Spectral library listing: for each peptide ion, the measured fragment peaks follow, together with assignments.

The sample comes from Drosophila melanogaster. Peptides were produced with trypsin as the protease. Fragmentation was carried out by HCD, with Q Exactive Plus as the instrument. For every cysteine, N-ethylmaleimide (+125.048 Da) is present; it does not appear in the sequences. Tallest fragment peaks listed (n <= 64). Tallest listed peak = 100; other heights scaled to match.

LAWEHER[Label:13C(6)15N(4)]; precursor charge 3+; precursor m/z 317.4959
70.07:1 72.08:3 84.08:1
86.07:1 86.10:100 [immonium L/I] 87.04:1
97.24:1 99.06:11 102.06:2 [immonium E]
110.07:3 [immonium H] 120.08:3 120.10:1
129.10:2 130.07:5 130.09:2
132.08:9 147.11:4 157.13:12 [a(2)]
159.09:9 [immonium W] 169.10:2 170.06:3
175.10:1 175.12:3 185.13:11 [b(2)]
186.12:7 187.09:11 197.13:4
216.10:2 225.12:1 226.12:5 [y(3)^2+]
230.13:14 [AW-CO internal] 243.08:2 249.10:1 [EH-H2O internal]
258.12:14 [AW internal] 260.20:1 267.11:1 [EH internal]
274.19:3 281.63:5 [y(4)-H2O^2+] 285.65:4
288.13:1 290.64:2 [y(4)^2+] 299.10:1
300.66:6 307.17:1 314.17:6 [y(2)]
355.23:1 366.16:2 371.23:2
374.67:2 375.17:26 [y(5)-NH3^2+] 375.23:3
383.18:1 383.68:19 [b(6)^2+] 393.19:1
410.19:1 [y(6)-H2O^2+] 418.70:1 419.20:33 [y(6)^2+]
421.26:7 450.23:1 451.23:20 [y(3)]
562.26:4 [y(4)-H2O] 579.27:2 580.27:34 [y(4)]
766.35:2 [b(6)]
ID confidence: very strong

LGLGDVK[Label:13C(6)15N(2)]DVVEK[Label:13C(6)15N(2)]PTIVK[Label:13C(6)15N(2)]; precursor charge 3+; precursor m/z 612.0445
129.10:6 136.08:9 137.10:16
137.12:45 [y(1)-H2O] 143.12:19 [a(2)] 155.13:27 [y(1)]
171.11:30 [b(2)] 187.11:6 199.18:8
201.12:6 248.15:8 254.20:15 [y(2)]
284.20:7 [b(3)] 286.14:5 [LGD internal] 312.19:6 [PTI internal]
355.07:11 357.07:5 411.26:5 [PTIV internal]
439.27:7 442.23:5 456.25:5 [b(5)]
465.30:6 [y(8)^2+] 476.23:5 514.84:20 [y(9)^2+]
517.65:15 [y(14)^3+] 529.30:5 547.37:6 [y(5)-H2O]
555.01:9 555.34:49 [y(15)^3+] 565.38:42 [y(5)]
574.01:8 574.35:77 [y(16)^3+] 601.84:6
606.04:9 [precursor-H2O^3+] 622.33:5 640.41:18 [y(11)^2+]
676.41:7 687.32:11 689.94:29 [y(12)^2+]
701.49:14 [y(6)] 734.43:6 [b(14)^2+] 735.42:6
747.45:9 [y(13)^2+] 756.37:5 775.47:17
775.97:100 [y(14)^2+] 783.96:5 790.97:6 [b(15)^2+]
792.43:5 806.45:12 [b(8)] 830.53:28 [y(7)]
832.01:6 832.51:38 [y(15)^2+] 840.50:6 [b(16)^2+]
852.01:7 [y(16)-H2O^2+] 860.52:14 861.02:91 [y(16)^2+]
905.52:21 [b(9)] 929.60:16 [y(8)] 1004.59:10 [b(10)]
1028.67:6 [y(9)] 1133.63:10 [b(11)] 1143.70:13 [y(10)]
1279.81:5 [y(11)]
ID confidence: very strong